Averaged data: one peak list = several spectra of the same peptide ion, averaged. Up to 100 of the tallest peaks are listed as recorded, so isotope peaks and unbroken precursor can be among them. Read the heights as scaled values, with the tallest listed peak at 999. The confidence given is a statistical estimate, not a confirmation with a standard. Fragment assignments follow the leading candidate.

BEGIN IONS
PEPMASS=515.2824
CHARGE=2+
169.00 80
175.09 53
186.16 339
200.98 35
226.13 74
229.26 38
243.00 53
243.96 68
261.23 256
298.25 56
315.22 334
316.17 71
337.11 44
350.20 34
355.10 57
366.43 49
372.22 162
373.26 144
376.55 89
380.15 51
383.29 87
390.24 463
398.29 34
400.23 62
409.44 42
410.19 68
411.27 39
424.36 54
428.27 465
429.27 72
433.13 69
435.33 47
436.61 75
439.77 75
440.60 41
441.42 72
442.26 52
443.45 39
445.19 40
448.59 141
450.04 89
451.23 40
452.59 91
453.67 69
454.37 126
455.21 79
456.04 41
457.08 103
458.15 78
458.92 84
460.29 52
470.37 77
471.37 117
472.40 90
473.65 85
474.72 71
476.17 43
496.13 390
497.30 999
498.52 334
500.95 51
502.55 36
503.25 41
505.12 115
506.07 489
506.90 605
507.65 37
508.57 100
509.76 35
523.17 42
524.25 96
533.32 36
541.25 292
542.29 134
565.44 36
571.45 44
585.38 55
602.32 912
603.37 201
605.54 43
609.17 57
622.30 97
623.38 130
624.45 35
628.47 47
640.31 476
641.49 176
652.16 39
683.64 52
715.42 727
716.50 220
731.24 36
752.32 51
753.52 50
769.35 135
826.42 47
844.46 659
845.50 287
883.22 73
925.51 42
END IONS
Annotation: y2 +NK 261.23, y3 +E 390.24, y5 +LV 602.32, y6 +I 715.42, y7 +E 844.46, b2 +NA 186.16, b3 +E 315.22, b4 +I 428.27, b5 +L 541.25, b6 +V 640.31, b7 +E 769.35, y3-H2O 372.22, y7-H2O 826.42, b2-NH3 169.00, b4-H2O 410.19, b5-H2O 523.17, b5-NH3 524.25, b6-H2O 622.30, b6-NH3 623.38, a4 400.23, p-H2O(2+) 506.07, b4 13C 429.27, b5 13C 542.29, y5 13C 603.37, b6-NH3 13C 624.45, b6 13C 641.49, y6 13C 716.50, y7 13C 845.50
ID: NAEILVENK
Match probability: 0.99
Modifications: none | Formula: C44H76N12O16 | Bonds covered: 6 of 8 | Order not fixed by the main ion series: N1-A2, N8-K9

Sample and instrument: Organism(s): Plasmodium falciparum. MS2 fragmentation method: CID. Expect fragment mass errors of up to 0.5 m/z.